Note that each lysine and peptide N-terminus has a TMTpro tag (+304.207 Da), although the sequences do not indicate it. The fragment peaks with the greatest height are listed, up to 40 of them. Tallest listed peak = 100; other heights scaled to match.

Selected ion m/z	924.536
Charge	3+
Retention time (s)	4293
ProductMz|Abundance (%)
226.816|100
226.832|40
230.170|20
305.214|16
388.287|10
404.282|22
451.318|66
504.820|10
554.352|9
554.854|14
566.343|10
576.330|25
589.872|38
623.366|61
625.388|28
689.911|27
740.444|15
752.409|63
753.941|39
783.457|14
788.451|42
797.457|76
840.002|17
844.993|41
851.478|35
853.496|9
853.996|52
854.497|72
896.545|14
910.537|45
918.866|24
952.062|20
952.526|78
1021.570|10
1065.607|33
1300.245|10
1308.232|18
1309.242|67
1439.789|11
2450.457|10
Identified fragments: whole tag 305.214; b1 404.282; y1 451.318; b4(2+) 504.820; b5(2+) 554.352; y2 566.343; b3 576.330; b6(2+) 589.872; y3 623.366; b7(2+) 625.388; b8(2+) 689.911; y4 752.409; b9(2+) 753.941; b10-18(2+) 788.451; b10(2+) 797.457; b11-18(2+) 844.993; y5 851.478; b11(2+) 853.996; b11(2+)+i 854.497; b12(2+) 910.537; precursor-17(3+) 918.866; b13-18(2+) 952.062; y6 952.526; y7 1065.607
Peptide call: VGDKVAAEQSLITVEGDK
Match probability: 99%
Competing matches: none found
Elemental formula: C103[13C]21H210N24[15N]6O39
Calculated mass: 2770.5898 Da
Explained intensity: 71%
Cleavages seen: 16 of 17
Neutral mass: 2770.586 Da

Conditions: Protein digestion was performed with trypsin. Spectrometer: Orbitrap Fusion Lumos.